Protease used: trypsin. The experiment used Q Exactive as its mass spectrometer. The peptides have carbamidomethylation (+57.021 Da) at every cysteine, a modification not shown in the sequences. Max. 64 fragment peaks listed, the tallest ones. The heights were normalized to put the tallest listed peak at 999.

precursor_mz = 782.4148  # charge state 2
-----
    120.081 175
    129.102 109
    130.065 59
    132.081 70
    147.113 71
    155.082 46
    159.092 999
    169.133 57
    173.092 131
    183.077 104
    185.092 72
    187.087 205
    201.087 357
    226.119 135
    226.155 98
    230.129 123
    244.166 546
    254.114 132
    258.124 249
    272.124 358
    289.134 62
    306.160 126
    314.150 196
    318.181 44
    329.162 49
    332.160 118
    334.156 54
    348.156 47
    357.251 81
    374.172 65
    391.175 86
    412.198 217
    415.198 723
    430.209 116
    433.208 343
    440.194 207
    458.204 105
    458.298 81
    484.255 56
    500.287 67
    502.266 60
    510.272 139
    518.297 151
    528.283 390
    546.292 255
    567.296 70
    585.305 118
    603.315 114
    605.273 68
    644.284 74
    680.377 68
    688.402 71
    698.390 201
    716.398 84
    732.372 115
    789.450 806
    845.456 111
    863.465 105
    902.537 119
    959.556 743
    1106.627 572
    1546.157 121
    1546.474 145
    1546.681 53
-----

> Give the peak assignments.
147.113 y1
244.166 y2
357.251 y3
458.298 y4
789.450 y7
902.537 y8
959.556 y9
1106.627 y10
201.087 b2
272.124 b3
458.204 b4
605.273 b5
129.102 y1-H2O
226.155 y2-H2O
183.077 b2-H2O
254.114 b3-H2O
440.194 b4-H2O
644.284 b6-H2O
173.092 a2
430.209 a4
185.092 int(PS)
230.129 int(AW-CO)
258.124 int(AW)
306.160 int(WF-CO)
314.150 int(PSF-H2O)
318.181 int(FGL)
329.162 int(AAW)
332.160 int(PSF)
334.156 int(WF)
391.175 int(WFG)
433.208 int(PSFT)
546.292 int(PSFTI)
120.081 immonium F
159.092 immonium W

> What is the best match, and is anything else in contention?
1. EAAWFGLPSFTIPK [very strong]

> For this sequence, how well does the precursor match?
The mass error is +1.1 ppm, as the calculated m/z is 782.4139.

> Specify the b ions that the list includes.
b2, b3, b4 and b5.

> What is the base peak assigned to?
m/z 159.092 is due to immonium W, that is, the immonium ion of tryptophan.